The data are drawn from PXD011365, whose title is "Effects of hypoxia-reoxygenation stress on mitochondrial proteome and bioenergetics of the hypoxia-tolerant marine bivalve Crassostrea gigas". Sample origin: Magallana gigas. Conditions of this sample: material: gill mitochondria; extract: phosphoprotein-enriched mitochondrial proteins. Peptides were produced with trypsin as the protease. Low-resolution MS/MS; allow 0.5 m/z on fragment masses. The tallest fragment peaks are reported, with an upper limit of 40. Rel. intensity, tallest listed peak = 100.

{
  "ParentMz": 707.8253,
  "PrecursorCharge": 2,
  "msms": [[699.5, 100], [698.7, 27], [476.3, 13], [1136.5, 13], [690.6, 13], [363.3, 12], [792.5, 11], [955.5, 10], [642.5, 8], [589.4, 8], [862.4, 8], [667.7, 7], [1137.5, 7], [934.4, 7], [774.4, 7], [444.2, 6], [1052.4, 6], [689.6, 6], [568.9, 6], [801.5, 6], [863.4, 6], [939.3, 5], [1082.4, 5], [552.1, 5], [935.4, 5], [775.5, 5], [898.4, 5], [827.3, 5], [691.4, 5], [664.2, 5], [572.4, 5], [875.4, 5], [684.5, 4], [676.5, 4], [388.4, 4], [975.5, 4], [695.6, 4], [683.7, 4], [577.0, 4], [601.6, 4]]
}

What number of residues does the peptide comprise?
A total of 12 residues.

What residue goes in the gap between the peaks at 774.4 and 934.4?
Gap 160.0: cysteine (C) with carbamidomethylation, residue mass 160.0.

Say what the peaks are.
y3 363.3 | y4 476.3 | y10^2 568.9 | y5-NH3 572.4 | y5 589.4 | y11^2 642.5 | p-H2O^2 698.7 | y7 774.4 | y8 934.4 | y8 13C 935.4 | b8 939.3 | b9 1052.4 | y10 or b10-NH3 1136.5

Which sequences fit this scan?
MFSDC[+57.0215]GQIITSR (confidence 99%)